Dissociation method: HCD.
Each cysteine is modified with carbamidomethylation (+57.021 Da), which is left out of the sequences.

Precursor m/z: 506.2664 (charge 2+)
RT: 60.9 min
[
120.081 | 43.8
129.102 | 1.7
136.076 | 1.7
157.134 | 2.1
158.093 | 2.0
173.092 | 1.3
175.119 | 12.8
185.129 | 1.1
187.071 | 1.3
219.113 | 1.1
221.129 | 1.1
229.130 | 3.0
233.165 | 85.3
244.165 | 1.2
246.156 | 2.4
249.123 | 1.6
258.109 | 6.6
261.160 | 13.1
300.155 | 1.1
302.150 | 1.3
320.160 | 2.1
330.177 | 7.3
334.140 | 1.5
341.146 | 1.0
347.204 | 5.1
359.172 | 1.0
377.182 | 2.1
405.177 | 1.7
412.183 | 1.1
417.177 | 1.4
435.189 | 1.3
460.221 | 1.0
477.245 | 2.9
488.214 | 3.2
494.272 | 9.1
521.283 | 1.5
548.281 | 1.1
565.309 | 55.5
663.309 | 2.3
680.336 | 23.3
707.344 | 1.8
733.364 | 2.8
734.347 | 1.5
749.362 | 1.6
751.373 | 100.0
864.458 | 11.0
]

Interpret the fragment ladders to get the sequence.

The neutral mass is 1010.518 Da for the 2+ precursor at m/z 506.2664.

We read the y series from the C-terminus, starting from water plus a proton (19.018):
y1 175.119: +156.101 = R
y2 246.156: +71.037 = A
y3 347.204: +101.048 = T
y4 494.272: +147.068 = F
y5 565.309: +71.037 = A
y6 680.336: +115.027 = D
y7 751.373: +71.037 = A
y8 864.458: +113.085 = L/I
MH+ minus the last y ion: 147.07 = F

FIADAFTAR, calculated mass 1010.519 Da, is the peptide that was matched. The steps do not tell L from I, so the letters chosen there are not shown by the ladders.

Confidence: 0.99
Peak annotations: 120.081 (imm F), 157.134 (internal-IA-CO), 158.093 (y1-NH3), 173.092 (internal-TA), 175.119 (y1), 185.129 (internal-IA), 187.071 (internal-AD), 219.113 (internal-AF), 221.129 (internal-FT-CO), 229.130 (y2-NH3), 233.165 (a2), 246.156 (y2), 249.123 (internal-FT), 258.109 (internal-ADA), 261.160 (b2), 300.155 (internal-IAD), 302.150 (internal-AFT-H2O), 320.160 (internal-AFT), 330.177 (y3-NH3), 334.140 (internal-DAF), 347.204 (y3), 405.177 (internal-ADAF), 435.189 (internal-DAFT), 477.245 (y4-NH3), 494.272 (y4), 548.281 (y5-NH3), 565.309 (y5), 663.309 (y6-NH3), 680.336 (y6), 733.364 (y7-H2O), 734.347 (y7-NH3), 751.373 (y7), 864.458 (y8)